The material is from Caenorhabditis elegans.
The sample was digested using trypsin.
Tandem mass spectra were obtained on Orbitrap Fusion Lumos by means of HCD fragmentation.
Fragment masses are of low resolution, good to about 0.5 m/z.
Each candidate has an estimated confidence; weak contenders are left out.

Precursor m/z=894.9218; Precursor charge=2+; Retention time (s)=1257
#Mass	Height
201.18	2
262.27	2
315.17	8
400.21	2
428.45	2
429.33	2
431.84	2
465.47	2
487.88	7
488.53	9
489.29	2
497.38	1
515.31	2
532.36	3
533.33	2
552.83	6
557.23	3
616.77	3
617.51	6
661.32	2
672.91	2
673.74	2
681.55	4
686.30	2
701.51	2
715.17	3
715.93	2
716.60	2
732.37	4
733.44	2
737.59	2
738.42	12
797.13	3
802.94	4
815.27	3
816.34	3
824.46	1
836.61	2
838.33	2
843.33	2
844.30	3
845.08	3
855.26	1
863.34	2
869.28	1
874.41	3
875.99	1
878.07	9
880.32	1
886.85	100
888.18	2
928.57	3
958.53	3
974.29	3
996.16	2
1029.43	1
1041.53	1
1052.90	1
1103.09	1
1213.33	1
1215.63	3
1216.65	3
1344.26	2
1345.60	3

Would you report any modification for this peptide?
The answer is no.

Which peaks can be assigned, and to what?
262.27: y2 +SR; 532.36: y4 +RN; 661.32: y5 +E; 732.37: y6 +A; 487.88: y8²⁺ +LE; 616.77: y10²⁺ +EE; 681.55: y11²⁺ +E; 315.17: b3 +NAE; 557.23: b5 +LE; 686.30: b6 +E; 815.27: b7 +E; 928.57: b8 +L; 515.31: y4-NH3; 843.33: y7-H2O; 844.30: y7-NH3; 1215.63: y10-NH3; 886.85: p-NH3²⁺; 733.44: y6+i; 1216.65: y10-NH3+i

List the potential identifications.
NAELEEELEAERNSR 0.99

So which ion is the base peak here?
m/z 886.85 corresponds to p-NH3²⁺, i.e. the whole peptide after loss of ammonia.

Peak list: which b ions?
b3, b5, b6, b7 and b8.